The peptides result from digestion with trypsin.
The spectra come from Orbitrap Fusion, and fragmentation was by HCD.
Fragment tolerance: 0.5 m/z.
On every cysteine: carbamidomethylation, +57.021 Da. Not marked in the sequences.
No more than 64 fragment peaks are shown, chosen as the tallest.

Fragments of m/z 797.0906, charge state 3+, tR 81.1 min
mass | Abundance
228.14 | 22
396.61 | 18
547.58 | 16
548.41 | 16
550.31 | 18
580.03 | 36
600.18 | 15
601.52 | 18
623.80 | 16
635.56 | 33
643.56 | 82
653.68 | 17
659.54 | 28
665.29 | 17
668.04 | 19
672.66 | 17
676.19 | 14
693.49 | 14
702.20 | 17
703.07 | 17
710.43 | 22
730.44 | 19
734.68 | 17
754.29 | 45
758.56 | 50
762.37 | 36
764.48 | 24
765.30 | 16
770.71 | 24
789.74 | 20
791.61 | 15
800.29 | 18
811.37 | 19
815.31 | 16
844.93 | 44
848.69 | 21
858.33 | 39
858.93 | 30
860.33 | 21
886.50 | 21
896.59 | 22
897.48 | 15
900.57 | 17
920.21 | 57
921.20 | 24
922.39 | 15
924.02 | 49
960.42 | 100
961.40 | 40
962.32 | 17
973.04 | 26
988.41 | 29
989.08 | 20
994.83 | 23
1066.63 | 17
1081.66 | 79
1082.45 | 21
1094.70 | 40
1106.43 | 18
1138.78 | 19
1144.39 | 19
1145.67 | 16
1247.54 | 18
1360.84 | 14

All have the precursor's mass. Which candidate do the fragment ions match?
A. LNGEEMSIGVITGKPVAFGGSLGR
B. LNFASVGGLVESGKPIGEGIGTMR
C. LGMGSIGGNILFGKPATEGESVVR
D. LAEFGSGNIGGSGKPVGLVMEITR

Result: A, LNGEEMSIGVITGKPVAFGGSLGR. b and y ions matched: 15 for A, 4 for B, 3 for C and 3 for D.

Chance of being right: 99%
Fragment assignments: 228.14 -> b2, 623.80 -> y13++, 659.54 -> y20+++, 693.49 -> y7, 758.56 -> y16++, 764.48 -> y8, 815.31 -> y17++, 858.33 -> y18++, 924.02 -> y19++, 960.42 -> y10, 961.40 -> y10 isotope, 988.41 -> y20++, 1081.66 -> y22++, 1138.78 -> y23++, 1145.67 -> y12